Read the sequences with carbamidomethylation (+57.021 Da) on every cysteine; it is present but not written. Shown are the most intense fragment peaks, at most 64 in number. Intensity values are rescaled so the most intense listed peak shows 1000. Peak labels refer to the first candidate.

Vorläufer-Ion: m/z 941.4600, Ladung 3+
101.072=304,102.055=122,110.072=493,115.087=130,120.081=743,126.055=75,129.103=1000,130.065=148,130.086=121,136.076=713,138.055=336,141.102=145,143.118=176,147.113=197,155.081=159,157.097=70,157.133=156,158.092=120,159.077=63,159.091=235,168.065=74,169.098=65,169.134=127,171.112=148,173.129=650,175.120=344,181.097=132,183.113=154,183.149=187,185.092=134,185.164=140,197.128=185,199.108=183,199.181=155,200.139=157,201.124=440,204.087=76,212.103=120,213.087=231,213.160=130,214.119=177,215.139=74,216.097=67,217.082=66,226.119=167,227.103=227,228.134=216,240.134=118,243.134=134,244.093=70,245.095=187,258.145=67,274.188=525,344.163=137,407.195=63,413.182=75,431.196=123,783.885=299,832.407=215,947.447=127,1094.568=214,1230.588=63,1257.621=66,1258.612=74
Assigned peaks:
m/z 175.120: y1 +R
m/z 274.188: y2 +V
m/z 1094.568: y9
m/z 1257.621: y10 +Y
m/z 783.885: y13++ +PPD
m/z 832.407: y14++ +P
m/z 201.124: b2 +SI
m/z 158.092: y1-NH3
m/z 183.113: b2-H2O
m/z 173.129: a2
m/z 344.163: internal PM[+15.9949]V
m/z 407.195: internal PPPD
m/z 431.196: internal SPM[+15.9949]V
m/z 102.055: immonium E
m/z 120.081: immonium F
m/z 136.076: immonium Y
Candidate sequences:
  SIVNLDSPM[+15.9949]VSPPPDYPGEFFKDVR [0.90]
Theoretical neutral mass: 2821.3633 Da
Share of listed intensity explained: 38%
Cleavages seen: 7 of 24
Source protein: Protein strawberry notch homolog 1 (SBNO1, A3KN83)

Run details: The biological source of the sample is Homo sapiens. The sample: material: primary fibroblasts; treatment: untreated control; extract: cytoplasmic fraction; method: LC-MS/MS data-dependent, Q Exactive, label-free. The proteins had been digested by trypsin. Fragmentation was carried out by HCD.